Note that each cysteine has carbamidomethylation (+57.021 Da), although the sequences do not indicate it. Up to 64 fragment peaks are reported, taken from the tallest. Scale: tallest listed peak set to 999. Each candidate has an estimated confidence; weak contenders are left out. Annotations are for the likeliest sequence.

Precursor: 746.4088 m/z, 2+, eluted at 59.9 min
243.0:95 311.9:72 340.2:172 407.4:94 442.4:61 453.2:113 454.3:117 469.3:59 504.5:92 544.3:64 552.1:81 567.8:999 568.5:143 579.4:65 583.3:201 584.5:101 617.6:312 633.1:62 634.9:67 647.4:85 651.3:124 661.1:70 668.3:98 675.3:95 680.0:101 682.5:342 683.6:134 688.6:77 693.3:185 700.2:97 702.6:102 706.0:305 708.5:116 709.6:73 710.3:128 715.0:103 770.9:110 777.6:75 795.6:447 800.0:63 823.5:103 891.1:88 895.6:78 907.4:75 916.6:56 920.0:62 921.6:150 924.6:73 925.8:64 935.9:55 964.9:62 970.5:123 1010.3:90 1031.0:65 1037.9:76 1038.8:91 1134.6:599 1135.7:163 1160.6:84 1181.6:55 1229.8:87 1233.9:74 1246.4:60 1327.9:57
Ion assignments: 340.2 is b3-H2O+; 454.3 is y4+; 567.8 is y10++; 568.5 is b5+; 583.3 is y5+; 584.5 is y5+ isotope; 617.6 is y11++; 682.5 is y6+; 683.6 is y6+ isotope; 777.6 is y7-H2O+; 795.6 is y7+; 907.4 is y8-NH3+; 924.6 is y8+; 1038.8 is b9+; 1134.6 is y10+; 1135.7 is y10+ isotope; 1233.9 is y11+; 1327.9 is b12-H2O+
First choice: EEVPLELVEAHVK - 0.99
Chemical formula: C67H110N16O22 | Calculated monoisotopic mass: 1490.7981 Da | Precursor mass error: +3.3 ppm | Bonds covered: 7 of 12 | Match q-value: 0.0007 | Source protein: SWI/SNF complex subunit SMARCC1 (Smarcc1, P97496)

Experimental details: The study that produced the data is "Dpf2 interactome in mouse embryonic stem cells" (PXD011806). Source organism: Mus musculus. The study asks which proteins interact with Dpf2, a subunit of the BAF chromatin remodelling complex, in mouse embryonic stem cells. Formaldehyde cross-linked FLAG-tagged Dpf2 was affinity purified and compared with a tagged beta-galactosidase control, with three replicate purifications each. Experimental condition: strain: E14; material: embryonic stem cells; extract: formaldehyde cross-linked FLAG affinity purification eluate, all gel bands. The protease used was trypsin. Spectra from LTQ Orbitrap Velos, fragmentation method CID. Fragment masses are of low resolution, good to about 0.5 m/z.